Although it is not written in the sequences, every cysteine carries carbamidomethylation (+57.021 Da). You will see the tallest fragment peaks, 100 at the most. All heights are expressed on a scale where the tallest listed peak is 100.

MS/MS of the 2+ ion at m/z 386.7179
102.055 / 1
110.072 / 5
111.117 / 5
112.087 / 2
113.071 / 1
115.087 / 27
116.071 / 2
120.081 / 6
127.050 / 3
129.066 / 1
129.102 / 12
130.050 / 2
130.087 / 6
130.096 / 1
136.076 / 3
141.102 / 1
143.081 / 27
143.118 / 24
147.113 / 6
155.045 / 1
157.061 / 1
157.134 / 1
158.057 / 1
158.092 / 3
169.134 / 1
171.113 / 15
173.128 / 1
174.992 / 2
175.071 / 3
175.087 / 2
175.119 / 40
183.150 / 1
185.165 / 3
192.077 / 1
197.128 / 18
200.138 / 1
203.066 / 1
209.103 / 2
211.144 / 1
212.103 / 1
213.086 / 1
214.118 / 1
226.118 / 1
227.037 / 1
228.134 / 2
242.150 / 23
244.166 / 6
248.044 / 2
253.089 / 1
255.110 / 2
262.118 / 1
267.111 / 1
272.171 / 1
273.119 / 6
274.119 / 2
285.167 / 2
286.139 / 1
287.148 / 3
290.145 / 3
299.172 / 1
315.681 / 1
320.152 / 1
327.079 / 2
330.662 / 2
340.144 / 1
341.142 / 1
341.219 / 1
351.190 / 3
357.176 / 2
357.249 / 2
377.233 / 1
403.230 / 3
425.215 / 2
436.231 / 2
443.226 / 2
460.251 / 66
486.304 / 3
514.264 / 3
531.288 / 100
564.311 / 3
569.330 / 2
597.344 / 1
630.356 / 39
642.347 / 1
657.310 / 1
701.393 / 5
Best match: AAVAGLDR - secure
Modified residues: none
Elemental formula: C32H57N11O11
Calculated mass: 771.4239 Da
Cleavages seen: 7 of 7
Organism: Mus musculus
Measured neutral mass: 771.421 Da
Residues whose order the peaks leave open: none
Labelled peaks: 531.288 y5, 460.251 y4, 175.119 y1, 630.356 y6, 115.087 a2, 143.081 b2, 143.118 int(AV-CO), 242.150 b3, 171.113 int(AV), 273.119 y2-NH3, 701.393 y7, 514.264 y5-NH3, 290.145 y2, 158.092 y1-NH3, 403.230 y3, 443.226 y4-NH3, 357.176 int(AGLD), 112.087 imm(R-NH3), 228.134 int(VAG), 299.172 int(AVAG), 315.681 y6^2+, 129.066 int(AG), 286.139 int(GLD), 341.219 int(VAGL)

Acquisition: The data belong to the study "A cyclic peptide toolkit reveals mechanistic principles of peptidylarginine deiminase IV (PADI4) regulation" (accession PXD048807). Organism of origin: Mus musculus. Conditions of this sample: strain: E14 mouse embryonic stem cells; material: cell lysate; genotype: stable expression of human PADI4; extract: cyclic peptide pull-down. Protein cleavage by trypsin. Instrument: Q Exactive; fragmentation: HCD.